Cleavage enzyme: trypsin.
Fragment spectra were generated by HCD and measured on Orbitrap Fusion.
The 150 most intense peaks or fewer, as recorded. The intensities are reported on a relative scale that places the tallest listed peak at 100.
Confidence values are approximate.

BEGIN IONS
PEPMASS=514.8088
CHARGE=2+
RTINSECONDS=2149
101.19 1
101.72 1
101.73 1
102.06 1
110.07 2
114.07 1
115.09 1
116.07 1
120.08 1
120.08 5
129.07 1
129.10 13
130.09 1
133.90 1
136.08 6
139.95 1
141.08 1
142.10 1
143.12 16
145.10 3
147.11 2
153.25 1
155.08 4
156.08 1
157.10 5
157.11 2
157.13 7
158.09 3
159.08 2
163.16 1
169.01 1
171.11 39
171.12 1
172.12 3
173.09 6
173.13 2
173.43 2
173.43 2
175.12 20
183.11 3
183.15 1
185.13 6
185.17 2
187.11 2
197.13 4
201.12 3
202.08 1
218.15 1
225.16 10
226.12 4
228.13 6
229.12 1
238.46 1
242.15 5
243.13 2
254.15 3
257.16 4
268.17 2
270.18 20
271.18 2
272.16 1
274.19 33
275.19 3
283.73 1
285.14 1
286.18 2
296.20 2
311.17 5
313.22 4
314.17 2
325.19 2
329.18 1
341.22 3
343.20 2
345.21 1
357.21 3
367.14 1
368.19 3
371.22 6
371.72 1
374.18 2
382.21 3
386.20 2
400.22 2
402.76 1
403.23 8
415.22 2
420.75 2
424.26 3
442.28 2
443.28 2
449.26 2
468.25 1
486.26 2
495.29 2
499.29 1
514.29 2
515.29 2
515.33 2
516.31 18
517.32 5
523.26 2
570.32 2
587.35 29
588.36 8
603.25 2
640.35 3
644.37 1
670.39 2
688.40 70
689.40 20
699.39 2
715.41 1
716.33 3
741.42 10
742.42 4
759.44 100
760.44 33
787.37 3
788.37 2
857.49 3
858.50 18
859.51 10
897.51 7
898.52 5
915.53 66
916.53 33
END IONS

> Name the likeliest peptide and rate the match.
IGVATALEVR - very high, 99%

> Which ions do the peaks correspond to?
102.06 = E immonium, 129.10 = internal-GV-CO, 143.12 = a2, 145.10 = internal-AT-CO, 155.08 = internal-AT-H2O, 157.10 = internal-GV, 157.11 = y1-H2O, 157.13 = internal-AL-CO, 158.09 = y1-NH3, 171.11 = b2, 172.12 = b2+i, 173.09 = internal-AT, 175.12 = y1, 185.13 = internal-AL, 201.12 = internal-EV-CO, 228.13 = internal-GVA, 229.12 = internal-EV, 243.13 = internal-LE, 254.15 = internal-VAT-H2O, 257.16 = y2-NH3, 268.17 = internal-TAL-H2O, 270.18 = b3, 271.18 = b3+i, 272.16 = internal-VAT, 274.19 = y2, 275.19 = y2+i, 286.18 = internal-TAL, 313.22 = a4, 314.17 = internal-ALE, 329.18 = internal-GVAT, 341.22 = b4, 343.20 = internal-VATA, 357.21 = internal-ATAL, 371.22 = y7-H2O(2+), 371.72 = y7-H2O(2+)+i, 386.20 = y3-NH3, 403.23 = y3, 415.22 = internal-TALE, 420.75 = y8-H2O(2+), 424.26 = b5-H2O, 449.26 = y9-H2O(2+), 495.29 = b6-H2O, 499.29 = y4-NH3, 570.32 = y5-NH3, 587.35 = y5, 588.36 = y5+i, 670.39 = y6-H2O, 688.40 = y6, 689.40 = y6+i, 741.42 = y7-H2O, 742.42 = y7-H2O+i, 759.44 = y7, 760.44 = y7+i, 858.50 = y8, 859.51 = y8+i, 897.51 = y9-H2O, 898.52 = y9-H2O+i, 915.53 = y9, 916.53 = y9+i

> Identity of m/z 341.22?
m/z 341.22 corresponds to b4, i.e. the first 4 residues (IGVA), charge 1+.

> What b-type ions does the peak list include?
b2, b3 and b4.

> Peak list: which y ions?
y1, y2, y3, y5, y6, y7, y8 and y9.

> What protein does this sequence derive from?
Beta-glucosidase (BVRB_8g199860, A0A0J8B6B4, Beta vulgaris), residues 134 to 143.